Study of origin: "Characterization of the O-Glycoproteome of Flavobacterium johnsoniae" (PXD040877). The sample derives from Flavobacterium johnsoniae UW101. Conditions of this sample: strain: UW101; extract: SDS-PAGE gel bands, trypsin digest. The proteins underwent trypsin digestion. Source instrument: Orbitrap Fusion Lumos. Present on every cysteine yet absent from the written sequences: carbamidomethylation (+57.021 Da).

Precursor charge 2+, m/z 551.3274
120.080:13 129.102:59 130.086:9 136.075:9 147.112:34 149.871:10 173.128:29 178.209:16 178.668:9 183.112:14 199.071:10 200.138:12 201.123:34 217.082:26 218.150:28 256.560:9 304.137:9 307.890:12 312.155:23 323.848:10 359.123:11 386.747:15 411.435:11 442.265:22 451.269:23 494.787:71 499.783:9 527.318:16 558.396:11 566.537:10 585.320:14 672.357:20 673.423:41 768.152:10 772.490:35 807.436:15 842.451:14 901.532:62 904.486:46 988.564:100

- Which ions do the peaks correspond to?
  129.102  y1-H2O
130.086  y1-NH3
147.112  y1
173.128  a2
183.112  b2-H2O
199.071  internal-SE-H2O
200.138  y2-H2O
201.123  b2
217.082  internal-SE
218.150  y2
312.155  b3-H2O
386.747  y7++
442.265  y8-H2O++
451.269  y8++
494.787  y9++
558.396  y5
672.357  b6
673.423  y6
772.490  y7
901.532  y8
988.564  y9

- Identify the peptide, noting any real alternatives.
  #1 ISEVDKIVAK - 0.99

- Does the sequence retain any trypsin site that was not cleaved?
  1 (after K6).